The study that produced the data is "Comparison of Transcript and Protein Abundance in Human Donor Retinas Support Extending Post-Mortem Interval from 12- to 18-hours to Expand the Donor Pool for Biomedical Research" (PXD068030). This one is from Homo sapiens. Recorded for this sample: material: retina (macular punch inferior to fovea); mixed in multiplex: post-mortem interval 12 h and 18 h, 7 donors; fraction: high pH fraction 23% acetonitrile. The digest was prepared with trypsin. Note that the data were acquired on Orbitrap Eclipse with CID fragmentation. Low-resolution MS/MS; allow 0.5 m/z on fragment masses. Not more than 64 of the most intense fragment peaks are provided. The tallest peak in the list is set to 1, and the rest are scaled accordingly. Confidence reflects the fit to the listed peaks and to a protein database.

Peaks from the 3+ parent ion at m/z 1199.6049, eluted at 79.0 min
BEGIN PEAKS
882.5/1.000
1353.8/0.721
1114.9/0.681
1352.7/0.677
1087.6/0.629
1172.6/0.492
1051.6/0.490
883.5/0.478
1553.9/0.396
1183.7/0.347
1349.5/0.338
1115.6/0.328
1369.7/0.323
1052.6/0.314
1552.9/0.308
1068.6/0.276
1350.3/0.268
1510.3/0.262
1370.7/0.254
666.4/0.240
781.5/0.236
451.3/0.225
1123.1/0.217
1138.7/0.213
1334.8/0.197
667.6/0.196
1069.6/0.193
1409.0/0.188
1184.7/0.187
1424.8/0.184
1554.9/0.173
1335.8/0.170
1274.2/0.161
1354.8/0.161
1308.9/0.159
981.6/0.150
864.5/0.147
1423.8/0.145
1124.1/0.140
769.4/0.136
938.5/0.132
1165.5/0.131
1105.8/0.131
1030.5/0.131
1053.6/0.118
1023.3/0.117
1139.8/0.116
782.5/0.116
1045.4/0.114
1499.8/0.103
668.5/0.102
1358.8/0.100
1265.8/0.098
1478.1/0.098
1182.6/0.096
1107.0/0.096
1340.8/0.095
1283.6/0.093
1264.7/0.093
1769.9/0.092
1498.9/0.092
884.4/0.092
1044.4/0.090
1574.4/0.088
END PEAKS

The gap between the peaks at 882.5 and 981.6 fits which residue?
Here the gap is 99.1, a match for valine (V) with its residue mass of 99.1.

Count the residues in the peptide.
Peptide length = 28 residues.

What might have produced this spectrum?
[+304.2071]-LFSGTQISTIAESEDSQESVDSVTDSQK[+304.2071]
Confidence in the match: confident

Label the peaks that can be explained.
y1 (451.3), y3 (666.4), y4 (781.5), y4 M+1 (782.5), y5-H2O (864.5), y5 (882.5), y5 M+1 (883.5), b6 (938.5), y6 (981.6), y16^2+ (1023.3), b7 (1051.6), b7 M+1 (1052.6), y7 (1068.6), y7 M+1 (1069.6), y17^2+ (1087.6), b18^2+ (1114.9), y18^2+ (1123.1), b8 (1138.7), b8 M+1 (1139.8), y8-H2O (1165.5), y8 (1183.7), y8 M+1 (1184.7), y9-H2O or y21-H2O^2+ (1264.7), b22^2+ (1308.9), b10-H2O (1334.8), b10-H2O M+1 (1335.8), b23-H2O^2+ (1349.5), b10 (1352.7), b10 M+1 (1353.8), y10 (1369.7), y10 M+1 (1370.7), b24^2+ (1409.0), b11 (1423.8), b12 (1552.9)

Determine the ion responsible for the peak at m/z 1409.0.
The m/z 1409.0 peak is b24^2+, meaning the first 24 residues (LFSGTQISTIAESEDSQESVDSVT), charge 2+.

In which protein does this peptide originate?
Isoform 2 of Cyclic AMP-responsive element-binding protein 1 (CREB1, P16220-1), residues 96 to 123; it is shared, with other genes numbering 1.